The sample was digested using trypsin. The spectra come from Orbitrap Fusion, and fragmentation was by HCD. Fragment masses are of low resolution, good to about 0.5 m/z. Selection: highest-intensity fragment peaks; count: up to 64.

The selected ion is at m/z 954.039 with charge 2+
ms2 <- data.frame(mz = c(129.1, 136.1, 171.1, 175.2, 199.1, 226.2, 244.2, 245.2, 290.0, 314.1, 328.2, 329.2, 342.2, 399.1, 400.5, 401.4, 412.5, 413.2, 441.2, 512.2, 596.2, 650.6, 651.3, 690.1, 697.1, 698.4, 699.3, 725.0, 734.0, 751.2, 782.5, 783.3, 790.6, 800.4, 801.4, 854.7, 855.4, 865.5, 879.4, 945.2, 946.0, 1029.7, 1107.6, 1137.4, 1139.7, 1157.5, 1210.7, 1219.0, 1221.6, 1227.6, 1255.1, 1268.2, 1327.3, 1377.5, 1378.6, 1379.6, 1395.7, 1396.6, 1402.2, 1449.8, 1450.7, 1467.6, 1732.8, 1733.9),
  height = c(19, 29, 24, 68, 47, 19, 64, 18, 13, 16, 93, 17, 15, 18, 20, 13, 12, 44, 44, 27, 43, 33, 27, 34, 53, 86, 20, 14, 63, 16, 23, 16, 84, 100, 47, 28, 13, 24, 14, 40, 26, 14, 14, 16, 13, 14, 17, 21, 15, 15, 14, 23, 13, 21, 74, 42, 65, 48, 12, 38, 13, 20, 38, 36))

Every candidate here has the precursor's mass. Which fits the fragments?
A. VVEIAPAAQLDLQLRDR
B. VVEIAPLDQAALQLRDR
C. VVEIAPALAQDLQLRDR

A (VVEIAPAAQLDLQLRDR).

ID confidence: 0.99
Annotated peaks: 175.2 y1+, 290.0 y2+, 800.4 y6+, 1227.6 y10+, 1395.7 y12+, 698.4 y12++, 734.0 y13++, 790.6 y14++, 855.4 y15++, 199.1 b2+, 328.2 b3+, 441.2 b4+, 512.2 b5+, 879.4 b9+, 1107.6 b11+, 1732.8 b16+, 782.5 y6-H2O+, 1210.7 y10-NH3+, 1449.8 y13-NH3+, 725.0 y13-H2O++, 171.1 a2+, 413.2 a4+, 945.2 precursor-H2O++, 801.4 y6+ iso1, 1396.6 y12+ iso1, 1450.7 y13-NH3+ iso1, 1733.9 b16+ iso1